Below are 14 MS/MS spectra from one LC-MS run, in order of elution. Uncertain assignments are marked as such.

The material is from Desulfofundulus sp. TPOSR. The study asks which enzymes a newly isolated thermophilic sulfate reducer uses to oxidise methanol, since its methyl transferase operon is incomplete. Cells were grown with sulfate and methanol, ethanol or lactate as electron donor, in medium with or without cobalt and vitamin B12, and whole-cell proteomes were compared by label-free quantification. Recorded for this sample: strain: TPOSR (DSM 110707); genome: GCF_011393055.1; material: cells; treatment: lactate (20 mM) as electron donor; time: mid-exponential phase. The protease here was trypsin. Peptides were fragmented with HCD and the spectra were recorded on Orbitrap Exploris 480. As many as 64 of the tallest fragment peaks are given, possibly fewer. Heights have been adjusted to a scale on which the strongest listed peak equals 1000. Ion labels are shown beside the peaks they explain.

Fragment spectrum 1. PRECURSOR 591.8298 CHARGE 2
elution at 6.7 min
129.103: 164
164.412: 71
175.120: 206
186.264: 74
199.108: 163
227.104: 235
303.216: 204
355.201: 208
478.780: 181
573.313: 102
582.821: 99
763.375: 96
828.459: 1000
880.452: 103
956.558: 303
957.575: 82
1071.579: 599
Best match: none found

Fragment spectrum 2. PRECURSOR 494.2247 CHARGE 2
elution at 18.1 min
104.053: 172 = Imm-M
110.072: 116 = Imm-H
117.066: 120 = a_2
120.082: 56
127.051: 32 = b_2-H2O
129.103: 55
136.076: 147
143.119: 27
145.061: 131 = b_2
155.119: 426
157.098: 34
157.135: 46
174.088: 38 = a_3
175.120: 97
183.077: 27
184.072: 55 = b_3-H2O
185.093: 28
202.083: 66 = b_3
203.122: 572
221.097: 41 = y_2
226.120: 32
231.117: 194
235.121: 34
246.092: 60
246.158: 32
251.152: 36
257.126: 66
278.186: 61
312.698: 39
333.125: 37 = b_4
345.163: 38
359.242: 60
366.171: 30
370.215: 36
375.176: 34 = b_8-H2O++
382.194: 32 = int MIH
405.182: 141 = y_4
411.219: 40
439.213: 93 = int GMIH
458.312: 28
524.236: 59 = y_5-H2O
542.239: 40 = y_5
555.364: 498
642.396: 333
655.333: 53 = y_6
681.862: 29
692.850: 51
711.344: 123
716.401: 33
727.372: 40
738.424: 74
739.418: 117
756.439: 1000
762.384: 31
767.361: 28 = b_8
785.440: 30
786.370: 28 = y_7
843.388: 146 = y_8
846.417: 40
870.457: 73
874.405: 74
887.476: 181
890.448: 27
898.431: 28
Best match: GSGMIHPSMA, 0.99
Precursor error: +3.5 ppm
Bond coverage: 6 of 9

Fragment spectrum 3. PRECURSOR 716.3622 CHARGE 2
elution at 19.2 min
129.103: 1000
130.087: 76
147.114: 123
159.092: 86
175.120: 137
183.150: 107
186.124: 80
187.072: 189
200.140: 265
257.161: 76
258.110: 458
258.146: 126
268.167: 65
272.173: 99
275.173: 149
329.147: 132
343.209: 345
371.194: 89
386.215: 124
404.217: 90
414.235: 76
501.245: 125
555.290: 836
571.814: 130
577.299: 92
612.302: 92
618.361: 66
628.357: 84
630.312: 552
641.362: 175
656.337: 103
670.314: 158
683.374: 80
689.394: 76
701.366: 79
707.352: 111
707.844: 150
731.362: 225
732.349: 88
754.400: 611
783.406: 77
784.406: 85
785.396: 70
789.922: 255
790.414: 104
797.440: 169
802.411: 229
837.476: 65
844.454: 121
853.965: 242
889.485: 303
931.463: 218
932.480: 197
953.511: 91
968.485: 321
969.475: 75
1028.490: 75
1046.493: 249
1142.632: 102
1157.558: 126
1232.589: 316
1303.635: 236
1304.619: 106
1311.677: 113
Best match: no peptide assigned

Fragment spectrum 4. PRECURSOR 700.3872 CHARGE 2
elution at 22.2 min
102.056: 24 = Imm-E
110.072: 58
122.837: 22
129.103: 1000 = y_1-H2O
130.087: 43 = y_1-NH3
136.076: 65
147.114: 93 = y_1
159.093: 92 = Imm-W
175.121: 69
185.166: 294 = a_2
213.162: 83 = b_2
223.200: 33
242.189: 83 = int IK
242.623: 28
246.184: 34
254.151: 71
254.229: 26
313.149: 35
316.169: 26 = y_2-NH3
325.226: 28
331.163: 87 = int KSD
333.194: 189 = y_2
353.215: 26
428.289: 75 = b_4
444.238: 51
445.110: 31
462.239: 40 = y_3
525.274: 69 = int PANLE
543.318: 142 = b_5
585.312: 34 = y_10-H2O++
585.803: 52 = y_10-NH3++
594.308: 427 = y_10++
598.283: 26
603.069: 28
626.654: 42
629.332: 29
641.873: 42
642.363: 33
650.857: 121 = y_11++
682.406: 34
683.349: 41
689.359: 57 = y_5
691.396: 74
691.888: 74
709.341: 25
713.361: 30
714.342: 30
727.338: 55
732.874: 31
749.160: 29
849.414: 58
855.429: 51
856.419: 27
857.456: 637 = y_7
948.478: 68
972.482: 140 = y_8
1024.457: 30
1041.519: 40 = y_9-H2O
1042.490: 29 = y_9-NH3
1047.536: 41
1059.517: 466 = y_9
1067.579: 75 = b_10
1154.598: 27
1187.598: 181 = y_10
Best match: VIKSDPANLEWK, 0.99
Precursor error: +6.5 ppm
Bond coverage: 9 of 11

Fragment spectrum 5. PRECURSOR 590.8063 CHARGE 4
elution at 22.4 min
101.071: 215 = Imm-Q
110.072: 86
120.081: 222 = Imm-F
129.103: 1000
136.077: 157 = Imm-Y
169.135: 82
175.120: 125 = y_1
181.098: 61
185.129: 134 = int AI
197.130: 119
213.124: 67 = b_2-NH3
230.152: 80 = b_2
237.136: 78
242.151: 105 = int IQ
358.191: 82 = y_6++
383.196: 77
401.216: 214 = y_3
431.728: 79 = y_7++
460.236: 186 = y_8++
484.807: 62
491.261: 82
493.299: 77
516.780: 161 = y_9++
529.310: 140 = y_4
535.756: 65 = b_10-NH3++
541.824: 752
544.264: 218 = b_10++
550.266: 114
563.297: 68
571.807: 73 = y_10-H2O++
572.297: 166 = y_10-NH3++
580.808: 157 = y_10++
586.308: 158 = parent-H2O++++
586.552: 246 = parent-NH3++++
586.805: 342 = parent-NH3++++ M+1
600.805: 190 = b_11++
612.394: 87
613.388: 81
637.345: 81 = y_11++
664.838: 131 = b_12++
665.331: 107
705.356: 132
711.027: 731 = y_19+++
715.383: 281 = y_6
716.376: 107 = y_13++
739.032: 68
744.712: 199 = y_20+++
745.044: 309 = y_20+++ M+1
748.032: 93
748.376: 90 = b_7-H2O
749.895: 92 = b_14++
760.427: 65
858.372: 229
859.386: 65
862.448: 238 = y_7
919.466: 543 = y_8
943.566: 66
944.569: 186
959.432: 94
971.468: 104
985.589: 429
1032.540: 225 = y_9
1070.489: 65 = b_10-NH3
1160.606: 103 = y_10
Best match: KTPERD(-18.01)GYSAIQLGFGEKPER, 0.50; or KTPE(-18.01)RDGYSAIQLGFGEKPER, 0.30; or KTPERDGYS(-18.01)AIQLGFGEKPER, 0.05; or none of these, 0.15
Positional isomers that this scan does not fully resolve.

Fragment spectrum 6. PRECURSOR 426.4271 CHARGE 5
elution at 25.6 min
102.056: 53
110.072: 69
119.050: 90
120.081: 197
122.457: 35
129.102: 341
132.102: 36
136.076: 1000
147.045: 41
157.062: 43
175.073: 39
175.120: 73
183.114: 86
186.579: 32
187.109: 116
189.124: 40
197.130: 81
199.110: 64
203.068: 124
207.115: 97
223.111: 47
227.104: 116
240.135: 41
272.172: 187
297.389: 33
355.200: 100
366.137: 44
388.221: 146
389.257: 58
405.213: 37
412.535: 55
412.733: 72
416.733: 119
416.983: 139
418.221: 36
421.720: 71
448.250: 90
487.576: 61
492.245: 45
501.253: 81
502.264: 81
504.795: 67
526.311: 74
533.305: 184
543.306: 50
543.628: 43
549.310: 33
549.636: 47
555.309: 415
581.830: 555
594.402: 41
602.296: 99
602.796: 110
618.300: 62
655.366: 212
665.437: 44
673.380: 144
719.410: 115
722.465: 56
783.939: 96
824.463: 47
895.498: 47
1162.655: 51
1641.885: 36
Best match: not identified

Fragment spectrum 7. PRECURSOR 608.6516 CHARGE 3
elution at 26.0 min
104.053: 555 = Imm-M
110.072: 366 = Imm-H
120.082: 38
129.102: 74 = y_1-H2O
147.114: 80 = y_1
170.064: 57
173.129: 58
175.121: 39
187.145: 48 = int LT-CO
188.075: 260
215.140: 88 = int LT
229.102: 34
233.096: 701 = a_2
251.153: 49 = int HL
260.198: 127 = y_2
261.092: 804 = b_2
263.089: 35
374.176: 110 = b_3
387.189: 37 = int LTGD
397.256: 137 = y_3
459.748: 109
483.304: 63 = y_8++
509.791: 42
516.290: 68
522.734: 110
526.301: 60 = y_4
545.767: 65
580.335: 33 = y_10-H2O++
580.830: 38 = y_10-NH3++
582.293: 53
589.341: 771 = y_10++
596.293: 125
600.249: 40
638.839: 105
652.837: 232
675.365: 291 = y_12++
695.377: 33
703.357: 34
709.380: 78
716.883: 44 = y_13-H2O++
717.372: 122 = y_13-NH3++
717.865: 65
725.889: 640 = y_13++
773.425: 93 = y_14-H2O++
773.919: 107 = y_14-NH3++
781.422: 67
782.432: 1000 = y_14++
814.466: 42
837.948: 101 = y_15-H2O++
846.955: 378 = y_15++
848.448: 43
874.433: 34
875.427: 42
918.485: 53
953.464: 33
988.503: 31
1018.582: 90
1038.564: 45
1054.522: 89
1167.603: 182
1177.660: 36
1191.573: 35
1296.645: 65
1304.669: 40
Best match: MELTGDPDRALVEHLK, 0.99
Precursor error: +4.5 ppm
Bond coverage: 10 of 15

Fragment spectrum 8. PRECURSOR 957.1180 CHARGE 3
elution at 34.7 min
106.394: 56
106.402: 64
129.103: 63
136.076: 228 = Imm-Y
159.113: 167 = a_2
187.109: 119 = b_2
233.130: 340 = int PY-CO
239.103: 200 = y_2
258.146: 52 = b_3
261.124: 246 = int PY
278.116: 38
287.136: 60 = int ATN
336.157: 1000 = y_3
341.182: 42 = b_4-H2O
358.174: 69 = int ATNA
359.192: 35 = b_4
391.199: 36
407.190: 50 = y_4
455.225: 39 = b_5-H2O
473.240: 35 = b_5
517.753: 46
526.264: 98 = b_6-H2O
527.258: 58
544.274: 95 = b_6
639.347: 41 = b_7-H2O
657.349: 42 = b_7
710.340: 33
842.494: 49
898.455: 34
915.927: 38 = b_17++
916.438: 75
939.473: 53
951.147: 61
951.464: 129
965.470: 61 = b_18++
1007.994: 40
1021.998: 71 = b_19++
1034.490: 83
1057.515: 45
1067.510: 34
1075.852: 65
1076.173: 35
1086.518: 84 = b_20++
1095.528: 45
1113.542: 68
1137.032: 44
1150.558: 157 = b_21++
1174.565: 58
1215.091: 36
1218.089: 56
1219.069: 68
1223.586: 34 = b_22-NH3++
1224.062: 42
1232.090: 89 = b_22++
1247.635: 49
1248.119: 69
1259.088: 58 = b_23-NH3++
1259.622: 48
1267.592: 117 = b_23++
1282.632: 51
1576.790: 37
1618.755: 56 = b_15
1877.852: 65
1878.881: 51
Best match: SVATNALGEDYMKTHPDVLEQYAPYG, 0.99
Precursor error: +1.6 ppm
Bond coverage: 15 of 25

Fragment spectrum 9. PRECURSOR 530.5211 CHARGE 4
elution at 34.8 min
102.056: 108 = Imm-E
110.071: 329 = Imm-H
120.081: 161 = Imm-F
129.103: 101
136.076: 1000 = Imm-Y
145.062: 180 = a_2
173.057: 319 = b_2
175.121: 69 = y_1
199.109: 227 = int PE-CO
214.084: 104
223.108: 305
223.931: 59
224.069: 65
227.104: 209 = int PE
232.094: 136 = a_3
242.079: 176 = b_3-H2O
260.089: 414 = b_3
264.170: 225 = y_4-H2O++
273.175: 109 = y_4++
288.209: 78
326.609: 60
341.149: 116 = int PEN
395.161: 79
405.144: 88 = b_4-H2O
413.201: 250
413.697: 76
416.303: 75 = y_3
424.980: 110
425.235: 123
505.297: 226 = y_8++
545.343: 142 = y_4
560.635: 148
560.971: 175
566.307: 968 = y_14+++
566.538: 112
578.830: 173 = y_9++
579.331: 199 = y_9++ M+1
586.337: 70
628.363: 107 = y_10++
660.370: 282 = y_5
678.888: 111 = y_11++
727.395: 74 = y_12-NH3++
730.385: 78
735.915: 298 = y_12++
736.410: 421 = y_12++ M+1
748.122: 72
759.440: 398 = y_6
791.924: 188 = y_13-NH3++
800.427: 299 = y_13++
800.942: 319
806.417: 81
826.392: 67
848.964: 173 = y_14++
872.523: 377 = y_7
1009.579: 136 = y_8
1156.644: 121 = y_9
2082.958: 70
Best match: DGSYPENTVFHLVDEKLR, 0.99
Precursor error: +8.1 ppm
Bond coverage: 15 of 17

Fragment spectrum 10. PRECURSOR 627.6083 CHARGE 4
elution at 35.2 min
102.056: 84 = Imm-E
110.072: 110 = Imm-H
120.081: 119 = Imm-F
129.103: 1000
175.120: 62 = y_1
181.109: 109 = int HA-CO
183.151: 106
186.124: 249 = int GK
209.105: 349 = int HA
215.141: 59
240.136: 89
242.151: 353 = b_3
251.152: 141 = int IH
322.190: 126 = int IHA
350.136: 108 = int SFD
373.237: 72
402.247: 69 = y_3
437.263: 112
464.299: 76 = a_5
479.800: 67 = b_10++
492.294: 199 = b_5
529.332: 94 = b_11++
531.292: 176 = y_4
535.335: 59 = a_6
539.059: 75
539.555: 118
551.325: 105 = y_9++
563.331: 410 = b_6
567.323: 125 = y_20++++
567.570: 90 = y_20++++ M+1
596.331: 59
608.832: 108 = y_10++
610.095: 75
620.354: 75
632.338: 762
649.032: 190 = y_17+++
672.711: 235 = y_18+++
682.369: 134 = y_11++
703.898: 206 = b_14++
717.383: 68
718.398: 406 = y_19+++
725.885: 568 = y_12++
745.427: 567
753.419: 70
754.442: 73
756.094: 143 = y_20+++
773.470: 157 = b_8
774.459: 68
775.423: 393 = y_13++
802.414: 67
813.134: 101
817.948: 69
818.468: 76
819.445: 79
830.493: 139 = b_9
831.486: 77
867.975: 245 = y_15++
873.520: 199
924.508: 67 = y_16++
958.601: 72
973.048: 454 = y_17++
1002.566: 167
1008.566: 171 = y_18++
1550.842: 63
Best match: AGIIHAPIGKVSFDT(+27.99)TKLVENLR, 0.45; or AGIIHAPIGKVSFDTT(+27.99)KLVENLR, 0.45; or none of these, 0.10
Positional isomers that this scan does not fully resolve.

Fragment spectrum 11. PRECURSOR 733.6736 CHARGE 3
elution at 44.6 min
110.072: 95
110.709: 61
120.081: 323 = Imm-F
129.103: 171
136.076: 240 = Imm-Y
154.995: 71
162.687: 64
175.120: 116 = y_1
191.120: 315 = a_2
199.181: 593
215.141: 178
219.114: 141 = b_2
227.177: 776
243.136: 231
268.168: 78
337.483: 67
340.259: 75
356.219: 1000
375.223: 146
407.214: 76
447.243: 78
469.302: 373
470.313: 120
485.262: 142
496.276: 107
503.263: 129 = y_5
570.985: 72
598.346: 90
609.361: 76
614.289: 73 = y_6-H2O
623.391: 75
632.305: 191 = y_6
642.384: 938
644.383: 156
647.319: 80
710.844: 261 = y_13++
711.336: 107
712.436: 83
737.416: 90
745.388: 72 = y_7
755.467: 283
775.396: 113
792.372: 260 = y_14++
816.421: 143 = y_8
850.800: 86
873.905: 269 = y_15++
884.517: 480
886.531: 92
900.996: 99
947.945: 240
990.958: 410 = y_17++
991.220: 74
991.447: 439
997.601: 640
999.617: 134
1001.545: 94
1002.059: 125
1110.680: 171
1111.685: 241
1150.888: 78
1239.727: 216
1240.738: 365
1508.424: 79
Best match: AFSFYYPENLEALEEAGAR + a sodium ion in place of a proton (+21.982 Da) (site open), 0.90

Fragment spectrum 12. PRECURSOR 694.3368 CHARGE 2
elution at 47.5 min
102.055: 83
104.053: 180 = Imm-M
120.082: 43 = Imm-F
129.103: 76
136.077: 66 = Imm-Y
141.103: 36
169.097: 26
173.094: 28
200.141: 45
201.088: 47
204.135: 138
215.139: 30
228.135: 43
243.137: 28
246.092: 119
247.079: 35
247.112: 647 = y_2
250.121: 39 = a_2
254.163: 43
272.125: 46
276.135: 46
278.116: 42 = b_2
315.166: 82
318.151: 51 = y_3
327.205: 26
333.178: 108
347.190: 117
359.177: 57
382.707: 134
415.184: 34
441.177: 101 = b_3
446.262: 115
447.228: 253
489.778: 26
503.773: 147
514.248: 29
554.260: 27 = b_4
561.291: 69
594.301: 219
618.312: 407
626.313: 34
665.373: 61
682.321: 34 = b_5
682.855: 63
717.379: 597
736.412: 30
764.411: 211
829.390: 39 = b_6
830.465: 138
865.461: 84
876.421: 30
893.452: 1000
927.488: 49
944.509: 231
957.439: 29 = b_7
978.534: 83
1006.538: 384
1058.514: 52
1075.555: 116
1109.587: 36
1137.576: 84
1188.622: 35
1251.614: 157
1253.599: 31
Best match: NYYLQFQIAPM, 0.90
Precursor error: -3.7 ppm
Bond coverage: 8 of 10

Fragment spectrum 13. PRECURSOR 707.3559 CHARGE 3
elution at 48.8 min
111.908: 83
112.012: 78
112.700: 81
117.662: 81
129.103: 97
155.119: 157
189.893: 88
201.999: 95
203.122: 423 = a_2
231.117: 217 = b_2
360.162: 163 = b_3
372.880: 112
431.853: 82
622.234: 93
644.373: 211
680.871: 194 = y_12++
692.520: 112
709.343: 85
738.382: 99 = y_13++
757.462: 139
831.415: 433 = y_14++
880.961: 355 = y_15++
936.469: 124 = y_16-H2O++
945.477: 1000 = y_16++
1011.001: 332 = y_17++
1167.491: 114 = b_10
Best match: VMEVWDQAGEIVENLPIR with a sodium ion in place of a proton (+21.982 Da) (unlocalised), 0.40; or none of these, 0.60

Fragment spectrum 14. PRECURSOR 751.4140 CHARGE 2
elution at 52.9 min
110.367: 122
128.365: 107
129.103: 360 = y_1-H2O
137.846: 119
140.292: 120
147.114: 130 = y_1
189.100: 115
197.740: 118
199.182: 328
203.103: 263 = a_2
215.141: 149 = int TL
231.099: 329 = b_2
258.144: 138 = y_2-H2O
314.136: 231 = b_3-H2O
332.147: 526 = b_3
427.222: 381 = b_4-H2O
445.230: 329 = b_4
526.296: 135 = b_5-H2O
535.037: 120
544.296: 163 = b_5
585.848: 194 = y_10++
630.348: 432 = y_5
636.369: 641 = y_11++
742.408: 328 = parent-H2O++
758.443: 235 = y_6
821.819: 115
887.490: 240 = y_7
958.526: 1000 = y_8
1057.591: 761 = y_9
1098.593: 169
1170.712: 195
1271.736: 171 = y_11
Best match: TETLVAEKPEKEK, 0.99
Precursor error: +6.6 ppm
Bond coverage: 8 of 12